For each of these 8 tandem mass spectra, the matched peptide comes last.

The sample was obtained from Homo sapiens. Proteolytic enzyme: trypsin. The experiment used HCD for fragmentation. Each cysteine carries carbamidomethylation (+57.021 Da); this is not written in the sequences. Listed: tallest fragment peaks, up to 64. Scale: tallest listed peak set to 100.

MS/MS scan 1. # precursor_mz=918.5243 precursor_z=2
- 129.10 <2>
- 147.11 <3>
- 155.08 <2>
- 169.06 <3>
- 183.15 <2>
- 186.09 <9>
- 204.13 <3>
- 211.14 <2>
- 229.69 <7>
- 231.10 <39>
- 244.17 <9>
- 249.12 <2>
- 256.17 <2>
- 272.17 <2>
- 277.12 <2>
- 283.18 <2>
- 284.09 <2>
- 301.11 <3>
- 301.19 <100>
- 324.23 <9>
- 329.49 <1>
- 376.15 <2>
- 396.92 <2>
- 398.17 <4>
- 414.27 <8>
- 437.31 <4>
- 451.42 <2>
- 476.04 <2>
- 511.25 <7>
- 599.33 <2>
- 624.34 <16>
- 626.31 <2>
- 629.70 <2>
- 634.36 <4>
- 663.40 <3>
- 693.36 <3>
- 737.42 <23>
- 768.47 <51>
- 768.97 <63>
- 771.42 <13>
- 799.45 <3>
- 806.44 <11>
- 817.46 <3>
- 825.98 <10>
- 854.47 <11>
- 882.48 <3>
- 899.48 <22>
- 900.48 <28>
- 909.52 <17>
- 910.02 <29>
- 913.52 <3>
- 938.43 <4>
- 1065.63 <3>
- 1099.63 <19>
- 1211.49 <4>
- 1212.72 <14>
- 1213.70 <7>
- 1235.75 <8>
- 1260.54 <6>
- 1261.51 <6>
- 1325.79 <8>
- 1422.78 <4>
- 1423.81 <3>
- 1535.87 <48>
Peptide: NADPILISLKHGYIPGK, almost certain, 99%
Formula: C85H138N22O23
Precursor mass error: +1.9 ppm
Bond coverage: 12 of 16
Observed mass: 1835.034 Da
Peak assignments:
147.11 → y1
204.13 → y2
301.19 → y3
414.27 → y4
634.36 → y6
771.42 → y7
1099.63 → y10
1212.72 → y11
1325.79 → y12
663.40 → y12^2
768.47 → y14^2
825.98 → y15^2
186.09 → b2
301.11 → b3
398.17 → b4
511.25 → b5
624.34 → b6
737.42 → b7
1065.63 → b10
1422.78 → b13
1535.87 → b14
129.10 → y1-H2O
283.18 → y3-H2O
882.48 → y8-NH3
817.46 → y15-NH3^2
169.06 → b2-NH3
284.09 → b3-NH3
806.44 → b8-H2O
909.52 → parent-H2O^2
910.02 → parent-NH3^2
155.08 → int(PG)
183.15 → int(PI-CO)
211.14 → int(PI)
324.23 → int(PIL)
437.31 → int(PILI)
768.97 → y14^2 M+1

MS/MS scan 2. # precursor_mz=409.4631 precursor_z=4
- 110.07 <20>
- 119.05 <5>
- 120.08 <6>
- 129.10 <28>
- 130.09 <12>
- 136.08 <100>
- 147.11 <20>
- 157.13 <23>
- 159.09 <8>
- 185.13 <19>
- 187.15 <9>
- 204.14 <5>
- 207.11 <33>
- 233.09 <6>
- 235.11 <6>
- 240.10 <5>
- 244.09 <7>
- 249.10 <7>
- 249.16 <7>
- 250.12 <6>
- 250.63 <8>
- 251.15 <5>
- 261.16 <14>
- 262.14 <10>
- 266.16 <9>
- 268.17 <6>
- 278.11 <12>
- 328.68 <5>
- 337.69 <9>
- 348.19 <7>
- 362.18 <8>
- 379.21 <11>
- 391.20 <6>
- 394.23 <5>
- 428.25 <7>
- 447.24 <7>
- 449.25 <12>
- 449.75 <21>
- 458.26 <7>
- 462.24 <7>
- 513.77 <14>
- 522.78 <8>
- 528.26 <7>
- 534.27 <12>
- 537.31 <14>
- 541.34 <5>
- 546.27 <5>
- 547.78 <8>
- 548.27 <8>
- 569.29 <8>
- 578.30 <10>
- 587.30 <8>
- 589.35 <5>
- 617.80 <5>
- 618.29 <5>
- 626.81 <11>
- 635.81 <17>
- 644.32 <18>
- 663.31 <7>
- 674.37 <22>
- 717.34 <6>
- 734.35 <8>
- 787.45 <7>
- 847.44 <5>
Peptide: LAYNEEQIHKFDK, almost certain, 99%
Formula: C74H111N19O23
Precursor mass error: +8.1 ppm
Bond coverage: 10 of 12
Observed mass: 1633.823 Da
Peak assignments:
147.11 → y1
262.14 → y2
537.31 → y4
674.37 → y5
337.69 → y5^2
787.45 → y6
394.23 → y6^2
458.26 → y7^2
522.78 → y8^2
587.30 → y9^2
644.32 → y10^2
185.13 → b2
348.19 → b3
462.24 → b4
129.10 → y1-H2O
130.09 → y1-NH3
391.20 → y3-H2O
328.68 → y5-H2O^2
449.25 → y7-H2O^2
449.75 → y7-NH3^2
513.77 → y8-H2O^2
578.30 → y9-H2O^2
635.81 → y10-NH3^2
717.34 → y11-NH3^2
157.13 → a2
207.11 → int(AY-CO)
235.11 → int(AY)
244.09 → int(NE)
250.12 → int(YN-CO)
251.15 → int(IH)
266.16 → int(HK)
278.11 → int(YN)
379.21 → int(QIH)
528.26 → int(HKFD)
110.07 → immonium H
120.08 → immonium F
136.08 → immonium Y

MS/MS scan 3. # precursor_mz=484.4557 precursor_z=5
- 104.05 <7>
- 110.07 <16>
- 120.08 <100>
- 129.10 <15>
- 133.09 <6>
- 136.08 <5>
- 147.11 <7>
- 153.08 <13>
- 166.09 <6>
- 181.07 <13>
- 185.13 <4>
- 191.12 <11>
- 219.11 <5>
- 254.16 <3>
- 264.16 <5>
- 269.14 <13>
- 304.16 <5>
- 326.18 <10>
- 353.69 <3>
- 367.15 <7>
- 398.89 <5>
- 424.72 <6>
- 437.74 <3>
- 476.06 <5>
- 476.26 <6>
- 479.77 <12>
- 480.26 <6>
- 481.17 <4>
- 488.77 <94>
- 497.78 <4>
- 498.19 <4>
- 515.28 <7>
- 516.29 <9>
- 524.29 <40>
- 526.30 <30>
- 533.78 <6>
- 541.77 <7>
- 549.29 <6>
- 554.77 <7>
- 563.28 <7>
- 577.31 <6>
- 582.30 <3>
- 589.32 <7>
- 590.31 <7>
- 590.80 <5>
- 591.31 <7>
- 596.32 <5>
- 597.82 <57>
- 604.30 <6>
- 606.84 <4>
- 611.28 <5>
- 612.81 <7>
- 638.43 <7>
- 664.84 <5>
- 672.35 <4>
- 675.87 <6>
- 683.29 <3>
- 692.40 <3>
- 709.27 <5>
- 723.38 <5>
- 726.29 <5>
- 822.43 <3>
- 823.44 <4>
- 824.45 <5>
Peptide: (+43.01)-HWMLDKLTGVFAPRPSTGPHK, almost certain, 99%
Formula: C110H168N32O28S
Precursor mass error: -0.2 ppm
Bond coverage: 12 of 20
Observed mass: 2417.242 Da
Peak assignments:
147.11 → y1
191.12 → y3^2
723.38 → y7
488.77 → y9^2
326.18 → y9^3
524.29 → y10^2
597.82 → y11^2
398.89 → y11^3
675.87 → y13^2
181.07 → b1
367.15 → b2
498.19 → b3
611.28 → b4
563.28 → b9^2
612.81 → b10^2
129.10 → y1-H2O
479.77 → y9-H2O^2
480.26 → y9-NH3^2
515.28 → y10-H2O^2
554.77 → b9-NH3^2
604.30 → b10-NH3^2
153.08 → a1
219.11 → int(FA)
254.16 → int(PR)
304.16 → int(GVF)
596.32 → int(PRPSTG)
104.05 → immonium M
110.07 → immonium H
120.08 → immonium F

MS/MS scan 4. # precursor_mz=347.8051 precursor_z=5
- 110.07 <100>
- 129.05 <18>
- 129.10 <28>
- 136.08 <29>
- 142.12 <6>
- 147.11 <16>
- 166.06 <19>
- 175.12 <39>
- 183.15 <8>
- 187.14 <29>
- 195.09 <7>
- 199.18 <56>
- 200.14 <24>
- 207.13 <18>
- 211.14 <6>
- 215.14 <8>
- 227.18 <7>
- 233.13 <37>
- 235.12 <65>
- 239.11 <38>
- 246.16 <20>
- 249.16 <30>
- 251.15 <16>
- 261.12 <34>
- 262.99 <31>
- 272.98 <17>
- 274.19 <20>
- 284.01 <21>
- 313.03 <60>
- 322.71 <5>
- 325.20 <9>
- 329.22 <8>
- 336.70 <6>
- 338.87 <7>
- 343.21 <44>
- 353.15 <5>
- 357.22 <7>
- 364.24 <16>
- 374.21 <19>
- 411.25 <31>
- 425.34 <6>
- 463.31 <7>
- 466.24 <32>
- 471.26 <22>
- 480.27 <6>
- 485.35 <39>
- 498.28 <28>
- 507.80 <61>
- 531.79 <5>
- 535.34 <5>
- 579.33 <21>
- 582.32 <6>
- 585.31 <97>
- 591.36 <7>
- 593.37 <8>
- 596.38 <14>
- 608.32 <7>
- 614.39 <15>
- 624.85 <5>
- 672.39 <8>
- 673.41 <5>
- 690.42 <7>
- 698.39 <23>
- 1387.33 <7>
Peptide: LPYLPHPARPLHPAR, almost certain, 99%
Formula: C82H127N25O17
Precursor mass error: +2.8 ppm
Bond coverage: 8 of 14
Observed mass: 1733.989 Da
Peak assignments:
175.12 → y1
246.16 → y2
343.21 → y3
480.27 → y4
507.80 → y9^2
338.87 → y9^3
624.85 → y11^2
211.14 → b2
374.21 → b3
325.20 → y3-H2O
183.15 → a2
471.26 → int(PYLP)
535.34 → int(PARPL)
608.32 → int(PYLPH)
672.39 → int(PARPLH)
110.07 → immonium H
136.08 → immonium Y

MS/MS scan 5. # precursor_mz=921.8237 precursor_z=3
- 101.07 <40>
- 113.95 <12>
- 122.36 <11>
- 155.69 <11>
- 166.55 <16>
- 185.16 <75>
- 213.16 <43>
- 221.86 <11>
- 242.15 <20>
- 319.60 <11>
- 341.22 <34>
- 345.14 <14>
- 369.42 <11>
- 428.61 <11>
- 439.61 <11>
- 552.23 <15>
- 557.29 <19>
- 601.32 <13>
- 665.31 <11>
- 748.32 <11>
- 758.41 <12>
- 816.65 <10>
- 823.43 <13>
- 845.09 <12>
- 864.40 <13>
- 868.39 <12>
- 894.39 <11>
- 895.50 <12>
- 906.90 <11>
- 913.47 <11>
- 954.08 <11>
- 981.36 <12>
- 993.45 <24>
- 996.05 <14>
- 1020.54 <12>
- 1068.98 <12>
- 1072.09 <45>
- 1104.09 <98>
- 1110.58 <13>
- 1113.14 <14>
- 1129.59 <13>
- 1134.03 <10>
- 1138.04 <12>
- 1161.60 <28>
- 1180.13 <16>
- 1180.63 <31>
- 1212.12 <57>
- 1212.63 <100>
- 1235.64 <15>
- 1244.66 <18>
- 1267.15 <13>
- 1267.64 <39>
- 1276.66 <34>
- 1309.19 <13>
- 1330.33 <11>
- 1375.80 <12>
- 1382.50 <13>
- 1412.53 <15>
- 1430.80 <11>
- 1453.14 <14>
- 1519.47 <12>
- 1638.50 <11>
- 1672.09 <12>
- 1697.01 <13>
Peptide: VLQTDPATLLHLVQQLEQALEEM(+15.99)K, highly likely, 90%
Formula: C121H203N31O40S
Precursor mass error: -1.1 ppm
Bond coverage: 10 of 23
Observed mass: 2762.449 Da
Peak assignments:
552.23 → y4
665.31 → y5
864.40 → y7
993.45 → y8
1104.09 → y19^2
1161.60 → y20^2
1212.12 → y21^2
213.16 → b2
341.22 → b3
557.29 → b5
1235.64 → b22^2
1309.19 → b23^2
601.32 → y5-CH4SO
1072.09 → y19-CH4SO^2
1129.59 → y20-CH4SO^2
1180.13 → y21-CH4SO^2
1267.15 → y22-H2O^2
1267.64 → y22-NH3^2
185.16 → a2
345.14 → int(QTD)
101.07 → immonium Q
1180.63 → y21-CH4SO^2 M+1
1212.63 → y21^2 M+1

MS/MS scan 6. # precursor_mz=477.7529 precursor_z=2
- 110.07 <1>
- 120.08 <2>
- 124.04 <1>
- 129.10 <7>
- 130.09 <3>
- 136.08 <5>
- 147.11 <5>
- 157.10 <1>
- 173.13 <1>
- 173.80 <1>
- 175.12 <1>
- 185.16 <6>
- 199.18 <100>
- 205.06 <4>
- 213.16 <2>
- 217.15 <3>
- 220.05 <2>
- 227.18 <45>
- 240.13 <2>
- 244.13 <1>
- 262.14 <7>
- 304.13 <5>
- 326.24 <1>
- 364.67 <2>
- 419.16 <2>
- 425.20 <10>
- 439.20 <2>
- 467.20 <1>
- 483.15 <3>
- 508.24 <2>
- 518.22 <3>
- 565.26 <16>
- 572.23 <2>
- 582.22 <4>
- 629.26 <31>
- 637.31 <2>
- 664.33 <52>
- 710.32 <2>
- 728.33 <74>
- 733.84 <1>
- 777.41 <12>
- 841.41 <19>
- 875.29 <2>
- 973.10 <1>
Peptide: ILVGM(+15.99)YDK, almost certain, 99%
Formula: C43H71N9O13S
Precursor mass error: +2.1 ppm
Bond coverage: 7 of 7
Observed mass: 953.491 Da
Peak assignments:
147.11 → y1
262.14 → y2
425.20 → y3
572.23 → y4
629.26 → y5
728.33 → y6
364.67 → y6^2
841.41 → y7
227.18 → b2
326.24 → b3
129.10 → y1-H2O
130.09 → y1-NH3
244.13 → y2-H2O
508.24 → y4-CH4SO
565.26 → y5-CH4SO
664.33 → y6-CH4SO
710.32 → y6-H2O
777.41 → y7-CH4SO
199.18 → a2
157.10 → int(VG)
185.16 → int(LV-CO)
205.06 → int(GM(+15.99))
213.16 → int(LV)
304.13 → int(VGM(+15.99))
467.20 → int(VGM(+15.99)Y)
483.15 → int(GM(+15.99)YD)
136.08 → immonium Y

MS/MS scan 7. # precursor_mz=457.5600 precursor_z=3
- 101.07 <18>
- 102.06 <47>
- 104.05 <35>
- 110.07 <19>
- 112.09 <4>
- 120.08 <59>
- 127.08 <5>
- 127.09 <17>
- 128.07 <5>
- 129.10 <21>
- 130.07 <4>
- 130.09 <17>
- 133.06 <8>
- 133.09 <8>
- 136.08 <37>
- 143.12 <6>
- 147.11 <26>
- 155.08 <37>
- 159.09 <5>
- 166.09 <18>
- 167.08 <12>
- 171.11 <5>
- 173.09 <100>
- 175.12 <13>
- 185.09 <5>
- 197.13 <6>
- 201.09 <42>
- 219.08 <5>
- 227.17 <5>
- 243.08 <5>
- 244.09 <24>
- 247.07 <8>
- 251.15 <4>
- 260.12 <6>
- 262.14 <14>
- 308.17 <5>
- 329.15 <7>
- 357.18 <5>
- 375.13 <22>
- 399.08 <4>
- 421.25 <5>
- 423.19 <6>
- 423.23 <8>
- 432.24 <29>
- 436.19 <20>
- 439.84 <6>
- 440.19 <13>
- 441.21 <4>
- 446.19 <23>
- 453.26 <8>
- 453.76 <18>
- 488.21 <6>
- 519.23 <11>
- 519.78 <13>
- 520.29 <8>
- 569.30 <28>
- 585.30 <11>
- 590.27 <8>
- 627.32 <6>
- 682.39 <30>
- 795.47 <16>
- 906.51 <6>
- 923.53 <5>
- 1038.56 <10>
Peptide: AEMDQILHGLDK picked at isotope +1, highly likely, 90%
Formula: C58H96N16O20S
Bond coverage: 9 of 11
Observed mass: 1369.658 Da (M+1 peak)
Peak assignments:
147.11 → y1
262.14 → y2
432.24 → y4
569.30 → y5
682.39 → y6
795.47 → y7
923.53 → y8
1038.56 → y9
519.78 → y9^2
585.30 → y10^2
201.09 → b2
129.10 → y1-H2O
130.09 → y1-NH3
453.26 → y8-H2O^2
453.76 → y8-NH3^2
173.09 → a2
143.12 → int(GL-CO)
171.11 → int(GL)
219.08 → int(MD-CO)
227.17 → int(IL)
244.09 → int(DQ)
247.07 → int(MD)
251.15 → int(LH)
308.17 → int(LHG)
357.18 → int(DQI)
375.13 → int(MDQ)
421.25 → int(ILHG)
488.21 → int(MDQI)
101.07 → immonium Q
102.06 → immonium E
104.05 → immonium M
110.07 → immonium H

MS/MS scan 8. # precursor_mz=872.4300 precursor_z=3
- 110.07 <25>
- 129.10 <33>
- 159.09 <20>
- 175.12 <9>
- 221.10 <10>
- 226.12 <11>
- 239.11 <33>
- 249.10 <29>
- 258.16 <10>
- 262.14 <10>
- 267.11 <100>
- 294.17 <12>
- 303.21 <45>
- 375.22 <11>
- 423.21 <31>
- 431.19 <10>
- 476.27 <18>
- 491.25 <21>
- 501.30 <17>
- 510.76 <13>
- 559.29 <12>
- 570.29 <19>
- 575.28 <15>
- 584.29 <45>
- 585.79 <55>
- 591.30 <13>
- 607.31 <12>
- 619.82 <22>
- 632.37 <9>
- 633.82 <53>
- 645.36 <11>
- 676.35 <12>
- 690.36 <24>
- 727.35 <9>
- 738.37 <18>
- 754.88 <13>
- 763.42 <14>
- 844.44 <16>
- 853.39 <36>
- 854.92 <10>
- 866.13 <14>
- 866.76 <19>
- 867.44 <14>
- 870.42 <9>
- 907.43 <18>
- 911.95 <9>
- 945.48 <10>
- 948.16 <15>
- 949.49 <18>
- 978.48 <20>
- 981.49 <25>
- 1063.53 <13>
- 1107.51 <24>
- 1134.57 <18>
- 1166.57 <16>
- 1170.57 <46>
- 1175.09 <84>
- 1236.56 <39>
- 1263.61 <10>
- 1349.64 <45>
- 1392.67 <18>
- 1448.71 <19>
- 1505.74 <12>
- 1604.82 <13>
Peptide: RHEPAFDKWVIEEANWMTLDK, almost certain, 99%
Formula: C119H175N31O34S
Precursor mass error: +1.7 ppm
Bond coverage: 17 of 20
Observed mass: 2614.268 Da
Peak assignments:
262.14 → y2
375.22 → y3
476.27 → y4
607.31 → y5
907.43 → y7
978.48 → y8
1107.51 → y9
1236.56 → y10
1349.64 → y11
1448.71 → y12
294.17 → b2
423.21 → b3
591.30 → b5
738.37 → b6
853.39 → b7
981.49 → b8
491.25 → b8^2
584.29 → b9^2
633.82 → b10^2
690.36 → b11^2
754.88 → b12^2
854.92 → b14^2
911.95 → b15^2
129.10 → y1-H2O
575.28 → b9-H2O^2
866.76 → parent-NH3^3
239.11 → int(HE-CO)
249.10 → int(HE-H2O)
267.11 → int(HE)
431.19 → int(PAFD)
559.29 → int(PAFDK)
110.07 → immonium H
159.09 → immonium W